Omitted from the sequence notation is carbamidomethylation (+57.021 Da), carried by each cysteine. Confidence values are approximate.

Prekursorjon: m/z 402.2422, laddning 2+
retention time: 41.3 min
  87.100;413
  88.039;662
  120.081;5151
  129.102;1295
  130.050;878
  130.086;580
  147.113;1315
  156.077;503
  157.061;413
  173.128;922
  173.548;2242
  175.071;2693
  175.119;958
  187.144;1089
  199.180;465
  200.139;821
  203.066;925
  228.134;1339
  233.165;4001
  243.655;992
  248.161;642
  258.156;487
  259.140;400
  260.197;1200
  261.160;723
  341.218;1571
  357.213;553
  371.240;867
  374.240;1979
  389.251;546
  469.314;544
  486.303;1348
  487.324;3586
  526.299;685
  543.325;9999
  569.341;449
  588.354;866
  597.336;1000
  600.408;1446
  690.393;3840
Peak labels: 175.119 is y1 +R | 389.251 is y3 +LT | 486.303 is y4 +P | 243.655 is y4^2 | 543.325 is y5 +G | 690.393 is y6 +F | 261.160 is b2 +LF | 258.156 is y2-H2O | 259.140 is y2-NH3 | 371.240 is y3-H2O | 526.299 is y5-NH3 | 233.165 is a2 | 120.081 is imm F
Top candidate: LFGPLTR
Probability: 0.99
Modifications: none; Formula: C38H62N10O9; Monoisotopic mass: 802.4701 Da; Mass error: -0.3 ppm; Explained intensity: 50%; Bond coverage: 5 of 6; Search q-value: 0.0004; Residues whose order the peaks leave open: L5-T6

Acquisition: Sample source (organism): Mus musculus. Recorded for this sample: material: macrophage protein extract; treatment: LPS stimulation overnight; dose: 500 ng/ml LPS; extract: immunoprecipitation with biotinylated monoclonal antibody. Proteins were proteolysed with trypsin. The instrument was Orbitrap Fusion Lumos, and the fragmentation method was HCD.